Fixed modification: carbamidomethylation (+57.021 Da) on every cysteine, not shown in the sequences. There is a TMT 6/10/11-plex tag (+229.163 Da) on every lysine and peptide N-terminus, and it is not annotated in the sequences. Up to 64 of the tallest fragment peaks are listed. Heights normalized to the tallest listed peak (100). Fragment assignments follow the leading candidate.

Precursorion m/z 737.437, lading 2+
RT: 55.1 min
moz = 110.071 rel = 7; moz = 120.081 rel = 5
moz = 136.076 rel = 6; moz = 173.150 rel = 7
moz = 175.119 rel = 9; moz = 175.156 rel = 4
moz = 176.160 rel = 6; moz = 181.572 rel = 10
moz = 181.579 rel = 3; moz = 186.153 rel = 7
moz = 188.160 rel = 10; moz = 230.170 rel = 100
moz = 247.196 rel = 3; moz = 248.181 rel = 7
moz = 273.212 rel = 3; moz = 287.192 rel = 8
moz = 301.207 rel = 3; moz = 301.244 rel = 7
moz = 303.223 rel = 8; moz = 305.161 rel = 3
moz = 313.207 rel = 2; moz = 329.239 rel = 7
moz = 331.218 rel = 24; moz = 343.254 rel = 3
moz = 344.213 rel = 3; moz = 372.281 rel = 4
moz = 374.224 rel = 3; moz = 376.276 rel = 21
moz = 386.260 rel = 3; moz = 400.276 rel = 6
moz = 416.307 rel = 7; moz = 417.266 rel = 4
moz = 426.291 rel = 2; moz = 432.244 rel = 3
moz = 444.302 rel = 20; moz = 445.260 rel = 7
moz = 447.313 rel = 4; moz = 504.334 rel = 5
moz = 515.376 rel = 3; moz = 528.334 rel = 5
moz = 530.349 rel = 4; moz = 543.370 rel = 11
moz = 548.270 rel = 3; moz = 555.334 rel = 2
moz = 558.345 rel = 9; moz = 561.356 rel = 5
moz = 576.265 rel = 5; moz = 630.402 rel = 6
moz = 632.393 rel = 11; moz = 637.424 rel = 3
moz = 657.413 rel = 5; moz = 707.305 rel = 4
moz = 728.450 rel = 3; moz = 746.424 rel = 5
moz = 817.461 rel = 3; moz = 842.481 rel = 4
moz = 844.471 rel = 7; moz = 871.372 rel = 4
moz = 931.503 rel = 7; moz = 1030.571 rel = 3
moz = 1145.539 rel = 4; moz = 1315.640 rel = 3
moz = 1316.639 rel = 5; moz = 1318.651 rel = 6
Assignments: cleaved tag = 230.170, a(1) = 303.223, b(1) = 331.218, y(1) = 376.276, a(2) = 416.307, b(2)-H2O = 426.291, b(2) = 444.302, y(2) = 447.313, y(3) = 504.334, a(3) = 515.376, b(3) = 543.370, y(4) = 561.356, b(4) = 630.402, y(5) = 632.393, b(6) = 842.481, y(7) = 844.471, y(8) = 931.503, y(9) = 1030.571
Assignment: TIVSPDAGGAK, probability 0.99
Modified residues: only the fixed ones; Molecular formula: C59[13C]8H114N14[15N]2O20; Calculated monoisotopic mass: 1472.8604 Da; Cleavages seen: 9 of 10; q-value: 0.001; Neutral mass: 1472.859 Da; Order not shown by the fragments: P5-D6

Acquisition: The biological source of the sample is Mus musculus. Sample conditions: strain: C57BL/6J background; material: hippocampus; time: postnatal day 20; extract: total proteome (phospho-enrichment flow-through), high-pH reversed-phase fraction; tmt mix: 5 control and 5 Ndr1/2 double knockout hippocampi; fraction: high-pH fraction 4. Proteins were proteolysed with trypsin. Instrument: Orbitrap Eclipse, HCD.